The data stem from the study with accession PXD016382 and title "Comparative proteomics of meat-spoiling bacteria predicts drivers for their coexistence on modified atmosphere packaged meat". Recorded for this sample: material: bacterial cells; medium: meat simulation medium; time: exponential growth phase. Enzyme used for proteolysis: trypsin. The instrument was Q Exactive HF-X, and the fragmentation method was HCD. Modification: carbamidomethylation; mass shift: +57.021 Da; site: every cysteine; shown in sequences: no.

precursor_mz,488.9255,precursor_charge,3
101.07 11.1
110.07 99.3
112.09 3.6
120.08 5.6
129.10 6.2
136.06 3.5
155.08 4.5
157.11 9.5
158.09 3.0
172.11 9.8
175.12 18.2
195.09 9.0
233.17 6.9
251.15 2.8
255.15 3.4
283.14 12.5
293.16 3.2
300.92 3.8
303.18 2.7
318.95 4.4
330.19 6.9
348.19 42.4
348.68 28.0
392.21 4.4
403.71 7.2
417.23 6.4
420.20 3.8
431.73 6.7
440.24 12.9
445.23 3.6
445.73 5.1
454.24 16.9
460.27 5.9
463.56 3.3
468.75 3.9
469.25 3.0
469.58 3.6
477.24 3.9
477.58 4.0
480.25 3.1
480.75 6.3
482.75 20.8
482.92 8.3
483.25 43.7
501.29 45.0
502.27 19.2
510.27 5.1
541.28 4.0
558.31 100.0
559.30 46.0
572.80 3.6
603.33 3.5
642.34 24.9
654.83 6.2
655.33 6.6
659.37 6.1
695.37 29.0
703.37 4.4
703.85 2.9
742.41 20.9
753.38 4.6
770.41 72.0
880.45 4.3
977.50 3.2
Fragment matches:
175.12  y1
303.18  y2
501.29  y4
251.15  y4(2+)
558.31  y5
695.37  y6
348.19  y6(2+)
880.45  y8
977.50  y9
654.83  y12(2+)
417.23  b3
293.16  b5(2+)
642.34  b6
770.41  b7
454.24  b8(2+)
482.75  b9(2+)
157.11  y1-18
158.09  y1-17
541.28  y5-17
403.71  y7-17(2+)
431.73  y8-18(2+)
480.25  y9-18(2+)
480.75  y9-17(2+)
753.38  b7-17
445.23  b8-18(2+)
742.41  a7
482.92  precursor-18(3+)
483.25  precursor-17(3+)
155.08  internal PG
195.09  internal HG
283.14  internal PGQ
420.20  internal PGQH
101.07  imm(Q)
110.07  imm(H)
112.09  imm(R-17)
655.33  y12(2+) M+1
Proposed peptide: RPYAPGQHGPTQR [confident]
Molecular formula: C63H97N23O18 | Monoisotopic mass: 1463.7382 Da | Bond coverage: 10 of 12 | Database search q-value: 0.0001 | Precursor neutral mass: 1463.755 Da